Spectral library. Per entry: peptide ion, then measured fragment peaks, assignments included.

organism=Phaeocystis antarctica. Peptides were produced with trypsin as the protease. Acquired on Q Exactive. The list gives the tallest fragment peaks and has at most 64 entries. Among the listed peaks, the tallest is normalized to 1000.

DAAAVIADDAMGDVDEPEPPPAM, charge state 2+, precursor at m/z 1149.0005
512.254 | 1000 (y5); 415.201 | 497 (y4); 318.148 | 222 (y3); 428.215 | 168 (b5); 329.145 | 149 (b4)
1706.820 | 111; 169.097 | 92 (int(PA)); 1833.914 | 87; 1832.943 | 86; 258.108 | 82 (b3)
187.071 | 66 (b2); 541.298 | 61 (b6); 913.423 | 61 (b10); 195.112 | 60 (int(PP)); 363.202 | 59 (int(PPPA))
316.113 | 49; 437.287 | 46; 612.341 | 35 (b7); 842.383 | 33 (b9); 631.423 | 24
266.149 | 23 (int(PPA)); 917.461 | 23; 284.161 | 22; 1168.554 | 22; 1140.586 | 21
860.487 | 21; 465.282 | 20; 518.335 | 20; 1667.782 | 18; 221.094 | 18 (y2)
895.419 | 18 (b10-H2O); 1481.694 | 18; 800.350 | 18; 1474.771 | 17; 833.897 | 17
976.508 | 16; 447.270 | 16; 226.119 | 16; 1216.543 | 16; 853.908 | 15
514.253 | 15; 387.296 | 14; 380.192 | 14; 175.118 | 13; 429.207 | 13
458.193 | 13; 324.155 | 13 (int(PEP)); 159.077 | 13 (a2); 486.223 | 13; 311.172 | 12
313.187 | 12 (int(AAAV)); 227.103 | 12 (int(EP)); 300.156 | 12 (int(IAD)); 161.129 | 11; 167.117 | 10 (int(PP-CO))
242.113 | 10; 212.104 | 10
Est. probability: 99%

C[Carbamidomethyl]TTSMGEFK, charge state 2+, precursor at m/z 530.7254
86.097 | 1000; 84.081 | 369 (imm. K-NH3); 129.102 | 349 (y1-H2O); 133.043 | 309 (a1); 147.113 | 285 (y1)
234.091 | 246 (a2); 120.080 | 243 (imm. F); 189.068 | 230; 294.182 | 215 (y2); 171.076 | 200
799.365 | 193 (y7); 480.242 | 192 (y4); 74.060 | 188 (imm. T); 242.149 | 167; 175.118 | 149
698.310 | 142 (y6); 130.086 | 141 (y1-NH3); 136.075 | 137; 84.045 | 136 (imm. E-H2O); 143.081 | 136
718.358 | 125; 157.133 | 114; 201.123 | 111; 104.053 | 109 (imm. M); 262.085 | 106 (b2)
522.699 | 105; 129.066 | 102; 228.134 | 93; 92.013 | 79; 197.128 | 59
185.128 | 58; 207.112 | 58; 514.294 | 56; 125.070 | 53; 102.055 | 51 (imm. E)
486.707 | 51; 185.165 | 50; 143.118 | 49; 101.071 | 48; 200.139 | 48
212.103 | 47; 230.113 | 43; 474.189 | 43; 116.016 | 43; 189.085 | 42
173.092 | 41; 611.285 | 39 (y5); 204.134 | 39; 213.086 | 39; 229.118 | 37
183.112 | 37; 119.081 | 36; 215.139 | 35; 110.071 | 35; 244.075 | 35 (b2-H2O)
276.171 | 35 (y2-H2O); 216.080 | 34; 153.065 | 34; 185.092 | 34; 655.356 | 34
141.103 | 33; 196.144 | 32; 318.110 | 32 (int(MGE)); 159.075 | 31
Est. probability: 99%

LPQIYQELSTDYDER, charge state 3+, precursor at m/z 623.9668
304.161 | 1000 (y2); 136.075 | 931 (imm. Y); 129.102 | 838; 175.119 | 699 (y1); 885.351 | 577 (y7)
201.123 | 502; 147.112 | 493; 582.247 | 454 (y4); 697.275 | 425 (y5); 226.118 | 412
159.078 | 373; 531.269 | 359; 339.201 | 356 (b3); 159.091 | 353; 207.112 | 334
872.448 | 310 (b7); 258.144 | 298; 844.423 | 275; 798.324 | 269 (y6); 770.865 | 263
173.128 | 261; 169.133 | 260; 185.164 | 258; 143.117 | 254; 770.365 | 245
197.128 | 244; 187.071 | 243; 130.086 | 234; 942.574 | 234; 1240.625 | 233
191.117 | 230; 171.112 | 230; 849.335 | 219; 452.285 | 212 (b4); 235.106 | 211
819.400 | 208; 471.792 | 206; 972.462 | 204; 561.322 | 193; 183.149 | 192 (a2)
215.138 | 192; 630.329 | 191; 746.455 | 190; 743.404 | 183 (b6); 157.097 | 178
199.180 | 178; 818.893 | 177; 211.143 | 172 (b2); 213.086 | 116; 157.133 | 116
752.302 | 111; 169.097 | 109; 773.390 | 108; 745.454 | 107; 231.113 | 106
685.323 | 102; 185.091 | 102; 233.163 | 102; 242.149 | 101; 213.159 | 100
141.101 | 99; 631.237 | 99; 615.351 | 98 (b5); 181.096 | 98
Est. probability: 99%